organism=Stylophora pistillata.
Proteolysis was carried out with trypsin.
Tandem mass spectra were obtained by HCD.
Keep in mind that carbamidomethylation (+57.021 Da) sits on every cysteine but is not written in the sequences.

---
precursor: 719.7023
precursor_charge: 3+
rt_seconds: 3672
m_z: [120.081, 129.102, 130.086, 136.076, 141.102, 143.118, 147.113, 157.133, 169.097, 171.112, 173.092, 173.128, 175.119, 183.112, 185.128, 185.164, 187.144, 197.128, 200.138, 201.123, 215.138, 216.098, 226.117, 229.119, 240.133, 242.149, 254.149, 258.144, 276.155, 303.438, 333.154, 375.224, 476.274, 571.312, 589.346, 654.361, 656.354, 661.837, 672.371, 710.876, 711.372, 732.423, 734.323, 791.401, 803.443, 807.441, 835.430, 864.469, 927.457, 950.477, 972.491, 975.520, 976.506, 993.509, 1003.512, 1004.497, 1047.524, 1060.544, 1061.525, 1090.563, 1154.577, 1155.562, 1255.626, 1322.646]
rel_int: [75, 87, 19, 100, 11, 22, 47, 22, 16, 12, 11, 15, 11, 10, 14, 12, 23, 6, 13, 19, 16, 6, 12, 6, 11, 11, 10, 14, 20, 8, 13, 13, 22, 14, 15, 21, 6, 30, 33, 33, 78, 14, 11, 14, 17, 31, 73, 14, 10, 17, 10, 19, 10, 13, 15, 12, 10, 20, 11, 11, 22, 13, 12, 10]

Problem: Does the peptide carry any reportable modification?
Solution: Yes, specifically oxidation on M12.

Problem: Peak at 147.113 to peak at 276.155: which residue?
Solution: Peak-to-peak difference 129.042; matches glutamate (E), residue mass 129.043.

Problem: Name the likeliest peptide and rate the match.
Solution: VRTDVTYPAGFM[Oxidation]DVISIEK
Estimated confidence: 0.99

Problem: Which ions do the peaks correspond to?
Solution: b2-NH3²⁺ 120.08, y1-H2O 129.10, y1-NH3 130.09, Y immonium 136.08, int(PA-CO) 141.10, y1 147.11, int(PA) 169.10, int(VT-CO) 173.13, int(VT-H2O) 183.11, int(VT) 201.12, int(PAG) 226.12, y2-H2O 258.14, y2 276.16, y4 476.27, b5 571.31, y5 589.35, b6-H2O 654.36, y12²⁺ 661.84, b6 672.37, y7 803.44, b7 835.43, y8 950.48, a9 975.52, b9 1003.51, b10 1060.54, y10 1154.58, y12 1322.65

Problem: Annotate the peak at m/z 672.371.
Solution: Assignment for m/z 672.371: b6, i.e. the first 6 residues (VRTDVT), charge 1+.